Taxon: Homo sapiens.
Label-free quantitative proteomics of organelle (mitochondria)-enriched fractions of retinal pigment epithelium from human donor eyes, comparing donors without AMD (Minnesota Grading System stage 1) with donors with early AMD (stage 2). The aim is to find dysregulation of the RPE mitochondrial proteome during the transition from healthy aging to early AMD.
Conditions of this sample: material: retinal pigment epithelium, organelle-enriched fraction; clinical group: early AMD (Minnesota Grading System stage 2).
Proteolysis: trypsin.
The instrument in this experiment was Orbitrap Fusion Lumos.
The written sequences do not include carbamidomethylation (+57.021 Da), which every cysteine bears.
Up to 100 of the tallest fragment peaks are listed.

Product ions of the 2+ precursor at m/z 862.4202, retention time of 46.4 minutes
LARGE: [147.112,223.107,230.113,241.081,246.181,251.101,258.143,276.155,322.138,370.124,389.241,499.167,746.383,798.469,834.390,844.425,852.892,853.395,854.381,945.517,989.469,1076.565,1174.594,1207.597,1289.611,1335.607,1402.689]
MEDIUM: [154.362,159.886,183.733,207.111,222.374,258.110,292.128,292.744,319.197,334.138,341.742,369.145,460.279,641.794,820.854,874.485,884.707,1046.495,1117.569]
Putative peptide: SYALDGKEEAEAALEK [very high, 99%]
PTMs: none
Elemental formula: C74H118N18O29
Monoisotopic mass: 1722.8312 Da
Mass error: -3.1 ppm
Explained intensity: 44%
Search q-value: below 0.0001
From protein: Regulator of microtubule dynamics protein 3 (RMDN3, Q96TC7)
Location: 299-314
Organism: Homo sapiens
Order not fixed by the main ion series: S1-Y2, E8-A12
Peak identities: 147.11 (y1), 223.11 (a2), 251.10 (b2), 258.14 (y2-H2O), 276.16 (y2), 322.14 (b3), 389.24 (y3), 460.28 (y4), 989.47 (y9), 1046.50 (b10-H2O), 1117.57 (y10), 1174.59 (y11), 1289.61 (y12), 1335.61 (b13), 1402.69 (y13)